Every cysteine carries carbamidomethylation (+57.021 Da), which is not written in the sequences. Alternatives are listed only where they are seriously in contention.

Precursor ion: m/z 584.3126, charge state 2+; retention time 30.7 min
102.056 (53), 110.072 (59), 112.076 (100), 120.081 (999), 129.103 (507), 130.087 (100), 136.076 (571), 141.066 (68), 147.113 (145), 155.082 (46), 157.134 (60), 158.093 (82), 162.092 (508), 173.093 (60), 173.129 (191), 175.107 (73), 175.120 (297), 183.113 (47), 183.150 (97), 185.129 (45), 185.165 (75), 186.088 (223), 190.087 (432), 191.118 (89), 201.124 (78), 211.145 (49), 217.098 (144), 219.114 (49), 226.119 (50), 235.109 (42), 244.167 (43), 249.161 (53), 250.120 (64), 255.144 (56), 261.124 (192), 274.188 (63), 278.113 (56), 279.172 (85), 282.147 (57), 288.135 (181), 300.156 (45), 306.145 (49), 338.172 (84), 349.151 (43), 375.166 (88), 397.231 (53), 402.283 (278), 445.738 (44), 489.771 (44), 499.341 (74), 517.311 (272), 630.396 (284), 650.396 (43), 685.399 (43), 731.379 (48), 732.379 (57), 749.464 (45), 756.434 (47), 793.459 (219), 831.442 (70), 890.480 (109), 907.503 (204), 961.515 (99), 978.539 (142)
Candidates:
#1 [+42.0106]-FANYIDKVR - 99%
Modifications: acetylation on the N-terminus; Chemical formula: C54H82N14O15; Error: +1.9 ppm; Explained intensity: 62%; Protein match: Vimentin (VIM, P08670); Protein positions: 114-122; Precursor neutral mass: 1166.611 Da; Order taken from the database: none
Fragment assignments: 120.081 [imm. F], 136.076 [imm. Y], 162.092 [a1], 190.087 [b1], 175.120 [y1], 630.396 [y5], 402.283 [y3], 517.311 [y4], 186.088 [internal AN], 793.459 [y6], 907.503 [y7], 261.124 [b2], 978.539 [y8], 890.480 [y7-NH3], 961.515 [y8-NH3], 375.166 [b3], 158.093 [y1-NH3], 250.120 [internal NY-CO], 274.188 [y2], 278.113 [internal NY], 397.231 [y6++], 489.771 [y8++], 445.738 [y7-NH3++], 349.151 [internal ANY]

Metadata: In terms of species, the sample is from Homo sapiens. The sample: run type: fraction series; material: post-mortem brain tissue; clinical group: dementia; fraction: ERLIC fraction 04. Enzyme: trypsin. Ions fragmented via HCD.